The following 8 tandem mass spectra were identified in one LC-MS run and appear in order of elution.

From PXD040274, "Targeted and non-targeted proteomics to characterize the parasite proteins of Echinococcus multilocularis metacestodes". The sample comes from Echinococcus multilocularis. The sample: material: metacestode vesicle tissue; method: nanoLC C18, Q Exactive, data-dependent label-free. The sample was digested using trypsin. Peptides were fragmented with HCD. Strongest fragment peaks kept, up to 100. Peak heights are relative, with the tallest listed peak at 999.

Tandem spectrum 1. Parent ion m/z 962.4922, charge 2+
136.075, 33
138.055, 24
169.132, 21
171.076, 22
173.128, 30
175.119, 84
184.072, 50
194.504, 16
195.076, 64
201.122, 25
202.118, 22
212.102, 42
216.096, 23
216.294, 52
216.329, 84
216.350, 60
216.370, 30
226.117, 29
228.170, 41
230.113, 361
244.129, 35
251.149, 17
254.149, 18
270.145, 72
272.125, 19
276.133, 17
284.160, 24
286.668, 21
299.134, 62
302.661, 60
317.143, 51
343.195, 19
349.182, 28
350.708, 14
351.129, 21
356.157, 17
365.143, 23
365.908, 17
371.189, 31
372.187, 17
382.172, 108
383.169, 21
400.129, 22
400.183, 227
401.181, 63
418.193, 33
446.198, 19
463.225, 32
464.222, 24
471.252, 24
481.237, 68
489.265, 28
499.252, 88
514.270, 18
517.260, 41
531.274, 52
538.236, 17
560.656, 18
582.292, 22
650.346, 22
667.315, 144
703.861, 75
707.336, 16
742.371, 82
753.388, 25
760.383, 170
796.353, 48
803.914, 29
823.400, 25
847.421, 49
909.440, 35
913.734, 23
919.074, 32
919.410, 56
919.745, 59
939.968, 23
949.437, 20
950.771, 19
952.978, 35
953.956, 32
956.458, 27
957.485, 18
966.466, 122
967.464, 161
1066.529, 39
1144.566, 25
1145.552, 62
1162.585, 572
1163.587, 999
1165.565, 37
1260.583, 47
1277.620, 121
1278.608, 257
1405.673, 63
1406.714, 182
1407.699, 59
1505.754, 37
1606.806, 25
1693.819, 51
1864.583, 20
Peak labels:
mz,ion
175.119,y1
349.182,y3
463.225,y4
667.315,y6
796.353,y7
909.440,y8
966.466,y9
1162.585,y11
1277.620,y12
230.113,b2
317.143,b3
418.193,b4
517.260,b5
760.383,b7
446.198,y4-NH3
949.437,y9-NH3
1144.566,y11-H2O
1145.552,y11-NH3
1260.583,y12-NH3
212.102,b2-H2O
299.134,b3-H2O
400.183,b4-H2O
499.252,b5-H2O
742.371,b7-H2O
202.118,a2
489.265,a5
952.978,p-NH3++
254.149,int(PVG)
343.195,int(VKD)
967.464,y9 isotope
1163.587,y11 isotope
Proposed peptides: {"TQSTVKDPVGLEGFNSSR at M+2": "99%"}

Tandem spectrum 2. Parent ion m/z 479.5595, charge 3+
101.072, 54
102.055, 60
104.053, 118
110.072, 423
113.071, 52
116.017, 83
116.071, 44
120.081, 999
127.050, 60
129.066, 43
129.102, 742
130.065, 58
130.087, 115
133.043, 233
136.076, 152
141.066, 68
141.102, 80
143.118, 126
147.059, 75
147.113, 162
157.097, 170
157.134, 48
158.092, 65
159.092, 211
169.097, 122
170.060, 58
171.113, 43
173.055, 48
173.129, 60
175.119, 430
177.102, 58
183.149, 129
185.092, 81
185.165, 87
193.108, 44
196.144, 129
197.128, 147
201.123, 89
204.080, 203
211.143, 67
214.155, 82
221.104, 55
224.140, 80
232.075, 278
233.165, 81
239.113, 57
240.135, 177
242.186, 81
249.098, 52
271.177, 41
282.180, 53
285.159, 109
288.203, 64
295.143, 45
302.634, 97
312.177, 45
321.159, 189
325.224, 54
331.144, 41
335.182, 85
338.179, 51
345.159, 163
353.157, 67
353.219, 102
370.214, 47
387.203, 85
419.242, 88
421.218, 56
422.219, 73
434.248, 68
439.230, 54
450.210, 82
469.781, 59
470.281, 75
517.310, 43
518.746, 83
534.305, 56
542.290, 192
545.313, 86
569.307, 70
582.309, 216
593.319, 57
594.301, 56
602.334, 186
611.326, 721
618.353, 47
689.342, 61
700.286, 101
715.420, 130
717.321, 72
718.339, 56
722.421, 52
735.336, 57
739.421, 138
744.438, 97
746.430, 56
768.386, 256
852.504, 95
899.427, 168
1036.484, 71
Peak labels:
mz,ion
175.119,y1
288.203,y2
419.242,y3
582.309,y4
768.386,y5
899.427,y6
1036.484,y7
518.746,y7++
185.092,b2
158.092,y1-NH3
271.177,y2-NH3
157.097,a2
353.157,int(SQH)
450.210,int(PSQH)
101.072,imm Q
104.053,imm M
110.072,imm H
136.076,imm Y
159.092,imm W
Proposed peptides: {"SPSQHMWYMLR at M+1": "99%"}

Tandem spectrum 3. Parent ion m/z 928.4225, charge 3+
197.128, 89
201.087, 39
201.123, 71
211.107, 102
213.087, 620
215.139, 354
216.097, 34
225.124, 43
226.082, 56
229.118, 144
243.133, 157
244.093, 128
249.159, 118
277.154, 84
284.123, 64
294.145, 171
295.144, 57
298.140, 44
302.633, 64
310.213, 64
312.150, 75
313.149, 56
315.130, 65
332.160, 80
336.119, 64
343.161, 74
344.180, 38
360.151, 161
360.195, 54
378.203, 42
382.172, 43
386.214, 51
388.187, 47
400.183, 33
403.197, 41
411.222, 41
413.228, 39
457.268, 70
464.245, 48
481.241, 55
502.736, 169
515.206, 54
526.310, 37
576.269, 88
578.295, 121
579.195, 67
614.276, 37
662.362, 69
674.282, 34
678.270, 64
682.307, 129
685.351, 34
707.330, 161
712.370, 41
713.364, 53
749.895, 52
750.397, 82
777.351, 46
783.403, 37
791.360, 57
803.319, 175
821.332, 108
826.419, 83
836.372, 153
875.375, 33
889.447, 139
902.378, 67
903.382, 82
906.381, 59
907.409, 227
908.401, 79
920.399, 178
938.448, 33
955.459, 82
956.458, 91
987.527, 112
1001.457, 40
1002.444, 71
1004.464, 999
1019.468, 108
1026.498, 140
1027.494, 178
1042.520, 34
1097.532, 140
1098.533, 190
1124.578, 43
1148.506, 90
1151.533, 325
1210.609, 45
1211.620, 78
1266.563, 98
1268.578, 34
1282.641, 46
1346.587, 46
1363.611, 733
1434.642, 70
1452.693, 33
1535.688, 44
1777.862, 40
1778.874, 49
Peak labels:
mz,ion
464.245,y4
578.295,y5
707.330,y6
836.372,y7
907.409,y8
1004.464,y9
502.736,y9++
1151.533,y10
576.269,y10++
1266.563,y11
1363.611,y12
682.307,y12++
1434.642,y13
1535.688,y14
243.133,b2
821.332,b7
920.399,b8
1019.468,b9
1148.506,b10
1346.587,y12-NH3
225.124,b2-H2O
388.187,b3-H2O
674.282,b6-H2O
803.319,b7-H2O
902.378,b8-H2O
903.382,b8-NH3
1001.457,b9-H2O
1002.444,b9-NH3
215.139,a2
378.203,a3
201.087,int(AE)
201.123,int(VT)
211.107,int(EV-H2O)
213.087,int(PD)
216.097,int(NE-CO)
226.082,int(NE-H2O)
229.118,int(EV)
244.093,int(NE)
249.159,int(LY-CO)
277.154,int(LY)
284.123,int(APD)
298.140,int(PAE)
336.119,int(YGD)
343.161,int(NEV)
Proposed peptides: {"ELYGDNEVVEVTAPDFPAEENSTTR at M+1": "90%"}

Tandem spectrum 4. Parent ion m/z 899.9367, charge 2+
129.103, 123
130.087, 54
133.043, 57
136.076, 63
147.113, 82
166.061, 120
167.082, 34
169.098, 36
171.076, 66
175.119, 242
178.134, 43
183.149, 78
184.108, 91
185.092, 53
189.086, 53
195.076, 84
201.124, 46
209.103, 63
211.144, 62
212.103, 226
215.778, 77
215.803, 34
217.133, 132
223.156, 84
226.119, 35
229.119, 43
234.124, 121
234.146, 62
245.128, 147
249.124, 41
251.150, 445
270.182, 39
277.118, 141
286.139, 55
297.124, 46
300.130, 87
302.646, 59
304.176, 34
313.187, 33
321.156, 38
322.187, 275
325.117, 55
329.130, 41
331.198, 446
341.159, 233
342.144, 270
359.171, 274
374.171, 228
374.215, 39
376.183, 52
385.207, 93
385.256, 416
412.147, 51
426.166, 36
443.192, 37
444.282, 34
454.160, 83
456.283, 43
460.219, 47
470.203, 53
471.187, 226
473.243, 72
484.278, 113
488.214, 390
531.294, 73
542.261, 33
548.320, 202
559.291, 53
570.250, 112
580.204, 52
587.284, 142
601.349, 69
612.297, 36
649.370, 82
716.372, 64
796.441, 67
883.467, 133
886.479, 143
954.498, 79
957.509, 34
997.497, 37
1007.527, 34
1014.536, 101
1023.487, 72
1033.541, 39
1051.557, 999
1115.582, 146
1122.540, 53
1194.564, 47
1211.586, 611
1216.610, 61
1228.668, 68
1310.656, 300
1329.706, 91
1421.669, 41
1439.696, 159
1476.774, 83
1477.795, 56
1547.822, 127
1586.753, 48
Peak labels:
mz,ion
175.119,y1
548.320,y4
649.370,y5
796.441,y6
883.467,y7
954.498,y8
1051.557,y9
1211.586,y10
1310.656,y11
1439.696,y12
1586.753,y13
212.103,b2
359.171,b3
488.214,b4
587.284,b5
321.156,y2-NH3
531.294,y4-NH3
1033.541,y9-H2O
1194.564,y10-NH3
195.076,b2-NH3
341.159,b3-H2O
342.144,b3-NH3
470.203,b4-H2O
471.187,b4-NH3
570.250,b5-NH3
184.108,a2
460.219,a4
559.291,a5
169.098,int(PA)
183.149,int(PI-CO)
201.124,int(EV-CO)
211.144,int(PI)
217.133,int(PF-CO)
229.119,int(EV)
245.128,int(PF)
249.124,int(FT)
277.118,int(FE)
329.130,int(C(cam)PA)
374.171,int(PFE)
473.243,int(PFEV)
133.043,imm C(cam)
136.076,imm Y
Proposed peptides: {"NPFEVC(cam)PASFTPIYR at M+1": "99%"}

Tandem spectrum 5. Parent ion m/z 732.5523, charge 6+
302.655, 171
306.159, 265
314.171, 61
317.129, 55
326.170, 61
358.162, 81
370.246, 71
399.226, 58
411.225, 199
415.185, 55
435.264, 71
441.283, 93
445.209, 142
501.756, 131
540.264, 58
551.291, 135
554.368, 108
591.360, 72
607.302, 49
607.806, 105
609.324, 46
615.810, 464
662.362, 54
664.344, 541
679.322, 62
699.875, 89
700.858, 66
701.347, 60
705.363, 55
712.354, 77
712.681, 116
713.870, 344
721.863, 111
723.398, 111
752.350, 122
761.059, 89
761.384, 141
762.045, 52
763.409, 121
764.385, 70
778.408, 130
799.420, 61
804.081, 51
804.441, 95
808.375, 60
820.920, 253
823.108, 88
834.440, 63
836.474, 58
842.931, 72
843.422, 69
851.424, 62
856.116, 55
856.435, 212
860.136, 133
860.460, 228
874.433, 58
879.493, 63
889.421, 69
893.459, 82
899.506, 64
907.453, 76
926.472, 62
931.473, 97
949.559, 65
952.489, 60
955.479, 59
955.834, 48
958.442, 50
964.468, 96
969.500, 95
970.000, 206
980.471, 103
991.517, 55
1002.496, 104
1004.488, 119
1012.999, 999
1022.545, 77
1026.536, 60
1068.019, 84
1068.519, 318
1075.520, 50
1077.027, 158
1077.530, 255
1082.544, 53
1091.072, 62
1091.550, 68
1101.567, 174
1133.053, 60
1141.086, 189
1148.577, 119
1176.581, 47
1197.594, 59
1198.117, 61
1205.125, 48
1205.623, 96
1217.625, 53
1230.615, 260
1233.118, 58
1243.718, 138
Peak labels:
mz,ion
306.159,y2
679.322,y5
808.375,y6
607.806,y9++
721.863,y11++
778.408,y12++
842.931,y13++
907.453,y14++
964.468,y15++
1012.999,y16++
1077.027,y17++
1141.086,y18++
761.059,y18+++
1197.594,y19++
1233.118,y20++
860.136,y21+++
752.350,b7
889.421,b8
445.209,b8++
1002.496,b9
501.756,b9++
1101.567,b10
551.291,b10++
1230.615,b11
615.810,b11++
664.344,b12++
713.870,b13++
763.409,b14++
820.920,b15++
856.435,b16++
955.479,y15-H2O++
1004.488,y16-NH3++
1068.019,y17-H2O++
1068.519,y17-NH3++
314.171,int(VVD)
326.170,int(VEP)
358.162,int(ELD)
370.246,int(IKQ)
399.226,int(DAVL)
411.225,int(PVVD)
415.185,int(DLAD)
441.283,int(AIKQ)
1077.530,y17++ isotope
Proposed peptides: {"LHSDLADHLVEPVVDAVLAIKQPNEELDLHRIEIMEMR at M+2": "98%"}

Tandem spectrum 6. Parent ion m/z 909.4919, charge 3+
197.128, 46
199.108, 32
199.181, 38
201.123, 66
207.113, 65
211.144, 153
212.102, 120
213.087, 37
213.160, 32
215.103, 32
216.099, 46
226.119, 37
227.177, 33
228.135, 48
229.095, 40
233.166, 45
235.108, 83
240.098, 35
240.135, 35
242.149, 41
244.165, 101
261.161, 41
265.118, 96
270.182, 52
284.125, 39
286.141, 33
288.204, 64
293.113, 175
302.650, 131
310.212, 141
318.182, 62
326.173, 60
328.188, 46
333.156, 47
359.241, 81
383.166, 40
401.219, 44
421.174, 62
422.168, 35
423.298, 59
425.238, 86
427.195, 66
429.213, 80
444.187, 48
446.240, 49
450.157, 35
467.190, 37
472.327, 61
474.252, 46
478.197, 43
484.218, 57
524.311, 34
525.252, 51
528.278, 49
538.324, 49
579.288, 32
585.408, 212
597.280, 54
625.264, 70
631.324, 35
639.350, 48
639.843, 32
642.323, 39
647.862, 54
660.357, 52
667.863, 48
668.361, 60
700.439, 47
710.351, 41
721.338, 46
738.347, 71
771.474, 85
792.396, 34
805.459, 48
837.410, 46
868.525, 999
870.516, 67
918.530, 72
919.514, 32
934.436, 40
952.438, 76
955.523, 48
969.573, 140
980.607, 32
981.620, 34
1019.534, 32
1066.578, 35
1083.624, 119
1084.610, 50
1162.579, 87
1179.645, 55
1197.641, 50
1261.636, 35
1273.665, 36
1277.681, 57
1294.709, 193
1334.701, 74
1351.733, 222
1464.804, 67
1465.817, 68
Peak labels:
mz,ion
288.204,y2
359.241,y3
472.327,y4
585.408,y5
700.439,y6
771.474,y7
868.525,y8
969.573,y9
1083.624,y10
1197.641,y11
1294.709,y12
647.862,y12++
1351.733,y13
1464.804,y14
293.113,b2
421.174,b3
478.197,b4
625.264,b5
738.347,b6
837.410,b7
952.438,b8
1162.579,b10
1261.636,b11
1066.578,y10-NH3
1179.645,y11-H2O
1277.681,y12-NH3
639.350,y12-NH3++
1334.701,y13-NH3
667.863,y13-NH3++
934.436,b8-H2O
265.118,a2
710.351,a6
199.108,int(TP)
199.181,int(IL-CO)
211.144,int(PI)
212.102,int(PN)
213.087,int(DP)
213.160,int(IV)
215.103,int(VD)
216.099,int(NT)
227.177,int(IL)
229.095,int(NN)
233.166,int(FI-CO)
261.161,int(FI)
270.182,int(VLG)
284.125,int(PAD)
310.212,int(PIV)
318.182,int(GFI)
326.173,int(DPI)
328.188,int(IVD)
333.156,int(QGF)
383.166,int(GPNN)
423.298,int(PIVL)
425.238,int(IVDP)
427.195,int(PNNT)
446.240,int(QGFI)
668.361,y13-NH3++ isotope
1465.817,y14 isotope
Proposed peptides: {"YEQGFIVDPIVLGPNNTPADILAIR at M+1": "99%"}

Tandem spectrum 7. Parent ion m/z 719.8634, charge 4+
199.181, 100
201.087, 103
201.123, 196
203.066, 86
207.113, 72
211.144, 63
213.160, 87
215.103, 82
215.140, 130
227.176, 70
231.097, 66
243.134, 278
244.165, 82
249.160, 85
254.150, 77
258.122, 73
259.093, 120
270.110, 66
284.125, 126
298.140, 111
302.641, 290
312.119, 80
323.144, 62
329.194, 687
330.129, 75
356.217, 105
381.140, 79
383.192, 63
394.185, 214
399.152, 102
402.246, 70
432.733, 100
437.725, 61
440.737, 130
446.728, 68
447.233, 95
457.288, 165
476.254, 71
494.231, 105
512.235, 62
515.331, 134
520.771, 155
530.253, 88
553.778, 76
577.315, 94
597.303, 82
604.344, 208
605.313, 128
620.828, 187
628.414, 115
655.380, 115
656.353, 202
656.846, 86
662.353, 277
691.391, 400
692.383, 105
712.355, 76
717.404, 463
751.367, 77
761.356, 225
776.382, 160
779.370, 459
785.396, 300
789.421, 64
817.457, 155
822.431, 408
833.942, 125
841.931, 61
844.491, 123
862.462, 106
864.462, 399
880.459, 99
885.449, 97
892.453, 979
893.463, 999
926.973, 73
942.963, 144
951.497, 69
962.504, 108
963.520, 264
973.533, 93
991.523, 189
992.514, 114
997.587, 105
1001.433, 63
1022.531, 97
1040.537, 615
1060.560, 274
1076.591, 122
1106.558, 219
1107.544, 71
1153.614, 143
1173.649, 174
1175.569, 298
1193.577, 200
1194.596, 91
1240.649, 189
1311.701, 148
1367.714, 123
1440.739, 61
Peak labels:
mz,ion
329.194,y3
457.288,y4
691.391,y6
822.431,y7
893.463,y8
447.233,y8++
1040.537,y9
520.771,y9++
1153.614,y10
577.315,y10++
1240.649,y11
620.828,y11++
1311.701,y12
656.353,y12++
1440.739,y13
785.396,y14++
841.931,y15++
885.449,y16++
942.963,y17++
992.514,y18++
605.313,b5
779.370,b7
892.453,b8
446.728,b8++
991.523,b9
1106.558,b10
553.778,b10++
1193.577,b11
597.303,b11++
1022.531,y9-H2O
712.355,y13-NH3++
776.382,y14-H2O++
761.356,b7-H2O
437.725,b8-H2O++
1175.569,b11-H2O
249.160,a2
864.462,a8
201.087,int(EA)
201.123,int(SL)
203.066,int(DS)
213.160,int(LV)
215.103,int(VD)
215.140,int(IE-CO)
231.097,int(EE-CO)
243.134,int(IE)
259.093,int(EE)
312.119,int(EEA-H2O)
330.129,int(EEA)
Proposed peptides: {"YLRGDSSLVDSIEEASLFAMSFKPGR at M+1": "99%"}

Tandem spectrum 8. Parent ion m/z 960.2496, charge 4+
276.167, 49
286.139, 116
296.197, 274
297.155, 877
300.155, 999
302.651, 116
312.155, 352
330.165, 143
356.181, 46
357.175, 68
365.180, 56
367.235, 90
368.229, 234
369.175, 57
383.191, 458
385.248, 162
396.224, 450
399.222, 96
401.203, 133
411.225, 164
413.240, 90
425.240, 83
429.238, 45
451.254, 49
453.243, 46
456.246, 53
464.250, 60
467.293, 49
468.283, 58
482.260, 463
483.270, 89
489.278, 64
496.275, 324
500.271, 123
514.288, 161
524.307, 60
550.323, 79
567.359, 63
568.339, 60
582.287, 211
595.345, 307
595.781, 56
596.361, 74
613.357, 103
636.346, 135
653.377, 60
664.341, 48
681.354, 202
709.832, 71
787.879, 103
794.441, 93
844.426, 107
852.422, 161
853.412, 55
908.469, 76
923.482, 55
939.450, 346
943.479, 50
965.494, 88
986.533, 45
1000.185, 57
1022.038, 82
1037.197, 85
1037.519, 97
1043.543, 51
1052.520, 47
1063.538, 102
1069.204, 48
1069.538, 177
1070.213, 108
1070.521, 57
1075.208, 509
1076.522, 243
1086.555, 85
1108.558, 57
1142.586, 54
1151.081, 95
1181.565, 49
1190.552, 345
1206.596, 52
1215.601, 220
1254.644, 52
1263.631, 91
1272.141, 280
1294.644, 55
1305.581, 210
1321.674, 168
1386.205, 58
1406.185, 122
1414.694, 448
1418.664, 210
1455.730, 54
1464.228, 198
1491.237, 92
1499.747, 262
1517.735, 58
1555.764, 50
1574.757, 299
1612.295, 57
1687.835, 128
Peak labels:
mz,ion
276.167,y2
489.278,y4
636.346,y5
852.422,y7
939.450,y8
1076.522,y9
1190.552,y10
595.781,y10++
1305.581,y11
1418.664,y12
709.832,y12++
1517.735,y13
1574.757,y14
787.879,y14++
1687.835,y15
844.426,y15++
908.469,y16++
965.494,y17++
1022.038,y18++
1086.555,y19++
1151.081,y20++
1215.601,y21++
1272.141,y22++
1321.674,y23++
1386.205,y24++
1414.694,y25++
943.479,y25+++
1464.228,y26++
1499.747,y27++
1000.185,y27+++
1612.295,y29++
1075.208,y29+++
300.155,b3
413.240,b4
514.288,b5
613.357,b6
1206.596,y21-H2O++
1263.631,y22-NH3++
1406.185,y25-NH3++
1455.730,y26-NH3++
1491.237,y27-NH3++
496.275,b5-H2O
595.345,b6-H2O
385.248,a4
286.139,int(VGE)
297.155,int(PQA)
312.155,int(DLT-H2O)
330.165,int(DLT)
357.175,int(ELN)
396.224,int(VPQA)
399.222,int(GEVI)
401.203,int(ADLT)
453.243,int(PQAVG)
582.287,int(PQAVGE)
Proposed peptides: {"LADLTVPQAVGEVIEEELNKLGVLDNHSSEFNVTR at M+2": "98%"}